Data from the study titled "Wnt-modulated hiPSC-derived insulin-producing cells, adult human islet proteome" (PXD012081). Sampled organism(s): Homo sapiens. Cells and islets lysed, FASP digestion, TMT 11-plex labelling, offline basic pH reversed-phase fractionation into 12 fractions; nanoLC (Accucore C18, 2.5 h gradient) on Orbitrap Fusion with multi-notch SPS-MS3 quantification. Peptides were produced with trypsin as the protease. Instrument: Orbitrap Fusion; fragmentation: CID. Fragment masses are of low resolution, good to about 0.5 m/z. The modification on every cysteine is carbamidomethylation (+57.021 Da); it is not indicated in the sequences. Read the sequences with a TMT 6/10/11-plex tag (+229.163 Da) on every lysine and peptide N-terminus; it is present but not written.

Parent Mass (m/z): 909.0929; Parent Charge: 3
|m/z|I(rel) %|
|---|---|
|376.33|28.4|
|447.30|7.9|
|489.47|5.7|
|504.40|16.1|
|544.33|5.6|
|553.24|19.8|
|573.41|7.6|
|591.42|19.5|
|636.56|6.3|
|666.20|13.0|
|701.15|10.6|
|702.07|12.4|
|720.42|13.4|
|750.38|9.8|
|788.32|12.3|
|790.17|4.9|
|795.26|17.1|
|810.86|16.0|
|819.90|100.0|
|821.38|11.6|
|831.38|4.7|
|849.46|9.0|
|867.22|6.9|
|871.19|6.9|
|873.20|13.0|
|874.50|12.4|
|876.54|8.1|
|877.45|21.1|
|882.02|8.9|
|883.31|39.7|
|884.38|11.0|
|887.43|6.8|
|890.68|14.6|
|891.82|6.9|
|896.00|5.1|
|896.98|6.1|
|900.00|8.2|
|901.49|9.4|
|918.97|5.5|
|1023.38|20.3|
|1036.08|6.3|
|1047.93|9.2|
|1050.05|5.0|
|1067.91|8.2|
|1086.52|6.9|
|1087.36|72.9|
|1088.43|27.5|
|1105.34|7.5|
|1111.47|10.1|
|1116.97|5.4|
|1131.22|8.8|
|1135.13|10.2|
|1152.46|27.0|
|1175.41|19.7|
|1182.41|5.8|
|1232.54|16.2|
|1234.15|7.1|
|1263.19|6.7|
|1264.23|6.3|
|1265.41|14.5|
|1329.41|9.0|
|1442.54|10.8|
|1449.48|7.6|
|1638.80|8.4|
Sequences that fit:
* VEDQSIWPSMDDDEEESGAK (0.99)
Formula: C109[13C]8H179N25[15N]2O45S
Mass error: +3.3 ppm
Explained intensity: 38%
Backbone bonds with an ion: 11 of 19
From protein: Transmembrane protein 115 (TMEM115, Q12893)
Protein positions: 298-317
Observed mass: 2724.257 Da
Assignments:
376.33 → y1
447.30 → y2
504.40 → y3
544.33 → b7^2+
591.42 → y4
702.07 → b10^2+
720.42 → y5
750.38 → b11-18^2+
788.32 → b5
810.86 → y13-18^2+
819.90 → y13^2+
831.38 → y6-18
849.46 → y6
874.50 → b13^2+
901.49 → b6
1067.91 → b16^2+ or y17-18^2+
1111.47 → b17^2+
1131.22 → b18-18^2+
1175.41 → b19^2+
1638.80 → y13